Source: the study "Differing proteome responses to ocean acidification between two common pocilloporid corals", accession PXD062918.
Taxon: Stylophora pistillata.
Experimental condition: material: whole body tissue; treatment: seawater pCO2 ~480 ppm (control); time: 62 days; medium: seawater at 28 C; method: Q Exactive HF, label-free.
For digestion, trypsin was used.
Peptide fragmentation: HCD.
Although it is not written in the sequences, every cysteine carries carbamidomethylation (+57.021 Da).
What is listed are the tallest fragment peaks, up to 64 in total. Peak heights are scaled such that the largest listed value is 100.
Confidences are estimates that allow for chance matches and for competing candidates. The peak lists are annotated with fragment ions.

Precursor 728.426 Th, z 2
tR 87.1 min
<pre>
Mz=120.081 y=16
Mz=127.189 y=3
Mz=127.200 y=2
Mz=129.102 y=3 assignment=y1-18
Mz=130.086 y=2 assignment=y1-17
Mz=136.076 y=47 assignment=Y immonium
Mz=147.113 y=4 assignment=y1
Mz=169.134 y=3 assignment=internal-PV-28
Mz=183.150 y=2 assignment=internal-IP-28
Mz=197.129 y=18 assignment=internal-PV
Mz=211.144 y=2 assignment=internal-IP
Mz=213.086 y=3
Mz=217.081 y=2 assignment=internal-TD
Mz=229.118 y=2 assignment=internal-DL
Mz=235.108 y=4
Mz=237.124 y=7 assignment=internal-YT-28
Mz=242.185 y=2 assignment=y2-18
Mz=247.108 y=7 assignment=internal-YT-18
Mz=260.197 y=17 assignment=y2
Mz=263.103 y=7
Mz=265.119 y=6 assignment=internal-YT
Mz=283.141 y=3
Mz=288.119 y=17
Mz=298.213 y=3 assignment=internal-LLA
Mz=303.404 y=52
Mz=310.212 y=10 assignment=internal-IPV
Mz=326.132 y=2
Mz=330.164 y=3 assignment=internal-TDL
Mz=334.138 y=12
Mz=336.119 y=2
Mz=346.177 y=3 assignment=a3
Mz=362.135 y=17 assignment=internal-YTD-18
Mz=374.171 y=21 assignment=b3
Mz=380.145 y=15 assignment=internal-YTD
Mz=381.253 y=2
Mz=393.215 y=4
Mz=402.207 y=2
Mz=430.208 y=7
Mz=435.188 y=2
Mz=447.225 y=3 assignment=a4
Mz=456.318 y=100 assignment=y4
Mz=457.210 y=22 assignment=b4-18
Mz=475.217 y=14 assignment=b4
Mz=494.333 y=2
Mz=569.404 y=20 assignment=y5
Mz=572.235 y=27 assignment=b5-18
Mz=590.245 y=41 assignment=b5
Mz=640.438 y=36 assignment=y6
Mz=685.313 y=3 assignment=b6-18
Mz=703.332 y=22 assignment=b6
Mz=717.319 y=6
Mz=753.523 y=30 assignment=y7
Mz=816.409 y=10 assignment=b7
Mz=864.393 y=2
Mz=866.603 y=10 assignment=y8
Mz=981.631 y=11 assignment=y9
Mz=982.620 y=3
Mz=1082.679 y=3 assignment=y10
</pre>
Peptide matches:
- [Gln->pyro-Glu]-QVYTDLLAIPVIK | 0.99
Modified residues: cyclisation to pyroglutamate on the N-terminus; Explained intensity: 78%; Bond coverage: 9 of 12; Protein: Bifunctional glutamate/proline--tRNA ligase (EPRS, A0A2B4RQE5); Precursor neutral mass: 1454.837 Da